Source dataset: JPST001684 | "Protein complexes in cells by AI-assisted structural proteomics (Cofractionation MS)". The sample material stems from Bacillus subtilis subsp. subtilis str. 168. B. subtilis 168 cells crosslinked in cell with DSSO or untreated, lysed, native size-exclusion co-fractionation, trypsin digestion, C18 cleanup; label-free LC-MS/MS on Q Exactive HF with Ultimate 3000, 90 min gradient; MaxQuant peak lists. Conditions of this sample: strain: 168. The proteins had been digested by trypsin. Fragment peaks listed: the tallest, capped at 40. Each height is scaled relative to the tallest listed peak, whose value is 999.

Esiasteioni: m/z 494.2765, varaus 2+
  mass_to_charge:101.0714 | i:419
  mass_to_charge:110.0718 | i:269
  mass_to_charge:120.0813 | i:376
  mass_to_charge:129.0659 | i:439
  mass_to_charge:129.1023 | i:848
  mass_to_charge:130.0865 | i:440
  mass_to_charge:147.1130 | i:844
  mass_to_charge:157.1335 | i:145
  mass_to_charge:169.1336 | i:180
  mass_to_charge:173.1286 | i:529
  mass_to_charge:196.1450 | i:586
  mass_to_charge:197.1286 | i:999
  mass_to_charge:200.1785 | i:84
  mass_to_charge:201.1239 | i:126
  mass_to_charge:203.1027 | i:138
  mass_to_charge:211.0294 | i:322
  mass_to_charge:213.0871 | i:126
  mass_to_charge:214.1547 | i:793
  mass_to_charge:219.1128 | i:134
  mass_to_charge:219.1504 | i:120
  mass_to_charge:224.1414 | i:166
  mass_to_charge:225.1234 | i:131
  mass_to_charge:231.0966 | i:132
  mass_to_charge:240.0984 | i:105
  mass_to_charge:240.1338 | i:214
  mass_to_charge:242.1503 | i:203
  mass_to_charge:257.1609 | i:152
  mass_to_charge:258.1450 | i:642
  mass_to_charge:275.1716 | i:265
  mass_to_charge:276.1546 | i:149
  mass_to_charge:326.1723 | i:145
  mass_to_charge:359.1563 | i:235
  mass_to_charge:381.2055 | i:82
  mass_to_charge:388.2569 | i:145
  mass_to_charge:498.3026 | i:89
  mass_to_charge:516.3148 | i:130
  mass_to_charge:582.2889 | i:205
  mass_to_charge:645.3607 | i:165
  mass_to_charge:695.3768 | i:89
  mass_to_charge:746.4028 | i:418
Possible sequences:
- QITEQLQK 99%
Mass error: -1.2 ppm
Backbone bonds with an ion: 6 of 7
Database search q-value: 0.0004
Protein match: Large ribosomal subunit protein bL9 (rplI, P37437)
Location: 97-104
Organism: Bacillus subtilis
Neutral mass: 986.538 Da
Order not fixed by the main ion series: Q1-I2
Peaks accounted for:
147.1130: y1
275.1716: y2
388.2569: y3
516.3148: y4
645.3607: y5
746.4028: y6
242.1503: b2
129.1023: y1-H2O
130.0865: y1-NH3
257.1609: y2-H2O
258.1450: y2-NH3
498.3026: y4-H2O
224.1414: b2-H2O
225.1234: b2-NH3
326.1723: b3-NH3
582.2889: b5-H2O
695.3768: b6-H2O
101.0714: a1
214.1547: a2
203.1027: int(TE-CO)
213.0871: int(TE-H2O)
231.0966: int(TE)
359.1563: int(TEQ)